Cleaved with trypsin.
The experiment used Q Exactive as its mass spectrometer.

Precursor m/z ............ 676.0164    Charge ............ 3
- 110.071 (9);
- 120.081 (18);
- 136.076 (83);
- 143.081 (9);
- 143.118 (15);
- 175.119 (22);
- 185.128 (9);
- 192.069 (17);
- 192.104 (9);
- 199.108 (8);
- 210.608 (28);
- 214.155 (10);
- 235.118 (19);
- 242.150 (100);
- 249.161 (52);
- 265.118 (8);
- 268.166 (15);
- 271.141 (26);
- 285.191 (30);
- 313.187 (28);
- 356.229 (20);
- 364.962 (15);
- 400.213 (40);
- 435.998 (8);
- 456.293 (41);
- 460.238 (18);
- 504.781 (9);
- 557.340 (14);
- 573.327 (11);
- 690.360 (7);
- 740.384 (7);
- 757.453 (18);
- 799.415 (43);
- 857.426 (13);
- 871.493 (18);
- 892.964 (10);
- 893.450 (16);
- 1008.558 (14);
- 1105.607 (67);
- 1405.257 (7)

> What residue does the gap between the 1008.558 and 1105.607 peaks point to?
Delta = 97.049; match: proline (P) (residue mass 97.053).

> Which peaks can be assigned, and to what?
175.12 -> y1+, 456.29 -> y4+, 557.34 -> y5+, 757.45 -> y7+, 871.49 -> y8+, 1008.56 -> y9+, 504.78 -> y9++, 1105.61 -> y10+, 740.38 -> y14++, 857.43 -> y16++, 892.96 -> y17++, 242.15 -> b3+, 313.19 -> b4+, 214.16 -> a3+, 285.19 -> a4+, 143.08 -> internal AA, 185.13 -> internal IA, 199.11 -> internal TP, 235.12 -> internal PH, 265.12 -> internal YT, 110.07 -> imm H, 136.08 -> imm Y

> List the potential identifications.
AGIAAYTGDTPHNTVTPIAR (high, 99%)